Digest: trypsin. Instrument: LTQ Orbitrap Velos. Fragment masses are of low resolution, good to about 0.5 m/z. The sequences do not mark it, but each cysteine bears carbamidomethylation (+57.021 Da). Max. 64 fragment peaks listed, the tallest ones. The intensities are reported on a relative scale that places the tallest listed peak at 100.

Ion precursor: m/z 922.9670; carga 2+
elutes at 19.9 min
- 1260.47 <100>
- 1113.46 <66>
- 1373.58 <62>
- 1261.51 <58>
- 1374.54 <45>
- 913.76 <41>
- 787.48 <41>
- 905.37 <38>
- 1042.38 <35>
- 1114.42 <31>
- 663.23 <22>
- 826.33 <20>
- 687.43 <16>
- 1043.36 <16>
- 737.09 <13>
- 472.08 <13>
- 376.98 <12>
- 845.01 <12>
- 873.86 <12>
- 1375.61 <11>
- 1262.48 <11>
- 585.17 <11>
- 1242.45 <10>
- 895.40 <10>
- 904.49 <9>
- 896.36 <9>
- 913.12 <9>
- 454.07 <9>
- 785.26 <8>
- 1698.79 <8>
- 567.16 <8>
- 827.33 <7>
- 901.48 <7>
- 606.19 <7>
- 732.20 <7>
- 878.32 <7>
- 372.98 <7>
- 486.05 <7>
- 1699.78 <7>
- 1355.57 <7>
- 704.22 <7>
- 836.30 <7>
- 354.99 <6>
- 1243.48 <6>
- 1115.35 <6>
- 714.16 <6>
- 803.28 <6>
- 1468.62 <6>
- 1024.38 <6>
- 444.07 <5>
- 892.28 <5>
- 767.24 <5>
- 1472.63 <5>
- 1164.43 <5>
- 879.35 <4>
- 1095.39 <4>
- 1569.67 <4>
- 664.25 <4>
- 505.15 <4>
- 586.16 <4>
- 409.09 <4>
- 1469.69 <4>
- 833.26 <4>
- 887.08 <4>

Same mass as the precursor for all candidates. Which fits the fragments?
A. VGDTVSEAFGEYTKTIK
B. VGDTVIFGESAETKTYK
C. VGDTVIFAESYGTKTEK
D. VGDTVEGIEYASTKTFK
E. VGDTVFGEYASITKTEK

It is C, VGDTVIFAESYGTKTEK.

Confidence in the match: secure
Peak labels: b4-H2O+ at 354.99, b4+ at 372.98, y3+ at 376.98, a5+ at 444.07, b5-H2O+ at 454.07, b5+ at 472.08, y4+ at 505.15, b6-H2O+ at 567.16, b6+ at 585.17, b6+ isotope at 586.16, y5+ at 606.19, y6+ at 663.23, y6+ isotope at 664.25, y12++ at 687.43, a7+ at 704.22, b7-H2O+ at 714.16, b7+ at 732.20, y13++ at 737.09, b8-H2O+ at 785.26, y14++ at 787.48, b8+ at 803.28, y7+ at 826.33, y7+ isotope at 827.33, y15++ at 845.01, y16++ at 873.86, y8-H2O+ at 895.40, p-H2O++ at 913.76, y9-H2O+ at 1024.38, y9+ at 1042.38, y9+ isotope at 1043.36, y10-H2O+ at 1095.39, y10+ at 1113.46, y10+ isotope at 1114.42, b11-H2O+ at 1164.43, y11-H2O+ at 1242.45, y11+ at 1260.47, y11+ isotope at 1261.51, y12-H2O+ at 1355.57, y12+ at 1373.58, y12+ isotope at 1374.54, b14+ at 1468.62, b14+ isotope at 1469.69, y13+ at 1472.63, b15+ at 1569.67, b16+ at 1698.79, b16+ isotope at 1699.78